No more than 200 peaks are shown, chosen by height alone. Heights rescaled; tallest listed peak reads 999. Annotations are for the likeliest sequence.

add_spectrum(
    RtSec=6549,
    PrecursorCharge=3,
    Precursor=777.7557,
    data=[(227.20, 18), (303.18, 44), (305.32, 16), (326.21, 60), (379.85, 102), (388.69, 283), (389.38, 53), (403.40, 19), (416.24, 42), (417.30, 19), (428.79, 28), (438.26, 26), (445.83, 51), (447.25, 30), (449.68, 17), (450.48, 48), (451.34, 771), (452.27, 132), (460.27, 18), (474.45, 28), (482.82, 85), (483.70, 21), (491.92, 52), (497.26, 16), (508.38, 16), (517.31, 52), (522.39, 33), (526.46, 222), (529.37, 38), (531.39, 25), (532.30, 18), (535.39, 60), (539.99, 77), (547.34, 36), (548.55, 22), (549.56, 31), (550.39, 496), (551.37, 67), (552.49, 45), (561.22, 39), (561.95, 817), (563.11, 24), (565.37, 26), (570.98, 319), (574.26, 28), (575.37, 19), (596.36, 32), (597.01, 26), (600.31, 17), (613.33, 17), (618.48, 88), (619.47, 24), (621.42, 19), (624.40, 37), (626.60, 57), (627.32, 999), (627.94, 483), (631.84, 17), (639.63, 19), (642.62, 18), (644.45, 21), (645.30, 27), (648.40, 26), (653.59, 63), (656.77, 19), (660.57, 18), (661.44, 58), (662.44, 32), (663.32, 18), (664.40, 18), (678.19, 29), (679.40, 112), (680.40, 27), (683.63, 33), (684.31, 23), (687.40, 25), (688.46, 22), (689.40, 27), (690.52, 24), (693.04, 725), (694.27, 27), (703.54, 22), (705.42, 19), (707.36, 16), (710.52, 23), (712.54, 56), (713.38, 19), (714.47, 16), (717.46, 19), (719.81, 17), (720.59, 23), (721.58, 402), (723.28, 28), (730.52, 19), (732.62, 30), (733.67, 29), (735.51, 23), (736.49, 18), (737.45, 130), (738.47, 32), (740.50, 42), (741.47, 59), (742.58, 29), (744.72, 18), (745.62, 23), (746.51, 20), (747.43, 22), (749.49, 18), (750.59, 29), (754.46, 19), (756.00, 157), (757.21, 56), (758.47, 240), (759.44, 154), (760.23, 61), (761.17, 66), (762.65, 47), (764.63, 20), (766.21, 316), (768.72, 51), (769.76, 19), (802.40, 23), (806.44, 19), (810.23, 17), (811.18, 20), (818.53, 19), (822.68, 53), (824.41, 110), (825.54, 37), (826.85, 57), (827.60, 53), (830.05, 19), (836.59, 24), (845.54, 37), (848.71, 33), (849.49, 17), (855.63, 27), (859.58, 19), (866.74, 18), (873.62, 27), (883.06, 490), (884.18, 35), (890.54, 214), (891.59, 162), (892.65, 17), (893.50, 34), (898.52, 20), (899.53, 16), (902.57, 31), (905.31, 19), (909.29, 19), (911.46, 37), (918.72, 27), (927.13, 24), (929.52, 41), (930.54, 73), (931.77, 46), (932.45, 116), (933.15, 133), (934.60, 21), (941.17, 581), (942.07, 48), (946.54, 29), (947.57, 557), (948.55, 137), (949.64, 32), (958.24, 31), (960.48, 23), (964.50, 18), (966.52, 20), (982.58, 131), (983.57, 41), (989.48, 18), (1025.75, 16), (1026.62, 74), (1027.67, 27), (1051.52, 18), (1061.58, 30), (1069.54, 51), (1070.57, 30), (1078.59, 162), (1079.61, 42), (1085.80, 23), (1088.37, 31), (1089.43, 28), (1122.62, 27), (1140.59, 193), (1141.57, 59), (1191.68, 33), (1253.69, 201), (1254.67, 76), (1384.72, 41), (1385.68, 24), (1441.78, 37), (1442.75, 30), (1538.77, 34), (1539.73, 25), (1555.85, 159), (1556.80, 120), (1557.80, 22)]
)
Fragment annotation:
* 451.34 = y1
* 550.39 = y2
* 679.40 = y3
* 388.69 = y4^2
* 890.54 = y5
* 947.57 = y6
* 1078.59 = y7
* 1191.68 = y8
* 624.40 = b3
* 737.45 = b4
* 824.41 = b5
* 911.46 = b6
* 982.58 = b7
* 1069.54 = b8
* 1140.59 = b9
* 570.98 = b9^2
* 1253.69 = b10
* 627.32 = b10^2
* 1384.72 = b11
* 693.04 = b11^2
* 1441.78 = b12
* 721.58 = b12^2
* 1555.85 = b13
* 941.17 = b16^2
* 661.44 = y3-18
* 758.47 = y4-18
* 893.50 = b6-18
* 526.46 = b8-18^2
* 561.95 = b9-18^2
* 618.48 = b10-18^2
* 551.37 = y2 isotope
* 680.40 = y3 isotope
* 738.47 = b4 isotope
* 825.54 = b5 isotope
* 948.55 = y6 isotope
* 983.57 = b7 isotope
* 1070.57 = b8 isotope
* 1079.61 = y7 isotope
* 1141.57 = b9 isotope
* 1254.67 = b10 isotope
* 1385.68 = b11 isotope
* 1442.75 = b12 isotope
* 1556.80 = b13 isotope
Likeliest peptide: (tmtpro)-FGDLSSASAIMGNPQ(deam)VK(tmtpro) (0.95)
Chemical formula: C90[13C]14H169N21[15N]4O32S
Calculated monoisotopic mass: 2330.2437 Da
Error: +0.7 ppm
Share of listed intensity explained: 57%
Bond coverage: 14 of 16
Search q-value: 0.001
Source protein: Hemoglobin subunit beta-2 (P11517)
Taxon: Rattus norvegicus
Neutral mass: 2330.245 Da

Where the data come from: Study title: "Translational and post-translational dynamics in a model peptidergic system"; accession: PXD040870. The biological material was derived from Rattus norvegicus. Experimental condition: strain: Sprague Dawley; material: supraoptic nucleus (neuronal cell bodies); group: treatments mixed within TMT plex: control and 48 h water deprivation; fraction: 13. Digest: trypsin. The instrument in this experiment was Orbitrap Fusion Lumos; ions were fragmented by CID. Fragment masses are of low resolution, good to about 0.5 m/z.